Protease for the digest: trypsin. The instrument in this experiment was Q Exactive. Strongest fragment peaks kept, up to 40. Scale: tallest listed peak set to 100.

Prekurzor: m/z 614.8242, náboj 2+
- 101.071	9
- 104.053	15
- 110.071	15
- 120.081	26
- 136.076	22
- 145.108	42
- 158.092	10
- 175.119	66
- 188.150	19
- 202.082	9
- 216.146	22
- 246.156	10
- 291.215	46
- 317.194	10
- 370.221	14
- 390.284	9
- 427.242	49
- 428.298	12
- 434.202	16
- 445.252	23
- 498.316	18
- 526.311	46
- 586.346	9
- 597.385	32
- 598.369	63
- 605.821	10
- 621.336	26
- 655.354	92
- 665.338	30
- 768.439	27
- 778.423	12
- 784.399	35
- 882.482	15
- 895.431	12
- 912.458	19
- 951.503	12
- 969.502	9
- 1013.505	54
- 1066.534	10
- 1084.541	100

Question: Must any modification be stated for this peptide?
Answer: Yes, it has an iTRAQ 4-plex tag on the N-terminus.

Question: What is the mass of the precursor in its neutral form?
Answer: Multiplying (m/z − 1.00728) by 2 gives a neutral mass of 1227.634 Da.

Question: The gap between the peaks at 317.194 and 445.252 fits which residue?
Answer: Peak-to-peak difference 128.058; matches glutamine (Q), residue mass 128.059.

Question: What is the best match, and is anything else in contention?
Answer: [iTRAQ4plex]-ATQYGIFER
P(correct): 99%

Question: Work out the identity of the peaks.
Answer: 175.119 = y1, 1013.505 = y8, 427.242 = b3-H2O, 145.108 = whole tag, 784.399 = y6, 665.338 = b5, 120.081 = immonium F, 621.336 = y5, 445.252 = b3, 216.146 = b1, 136.076 = immonium Y, 912.458 = y7, 188.150 = a1, 434.202 = y3-NH3, 895.431 = y7-NH3, 778.423 = b6, 317.194 = b2, 605.821 = precursor-H2O 2+, 158.092 = y1-NH3, 101.071 = immonium Q

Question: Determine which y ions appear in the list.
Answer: y1, y5, y6, y7 and y8.

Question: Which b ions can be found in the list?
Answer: b1, b2, b3, b5 and b6.

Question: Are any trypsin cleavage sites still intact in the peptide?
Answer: The peptide contains none.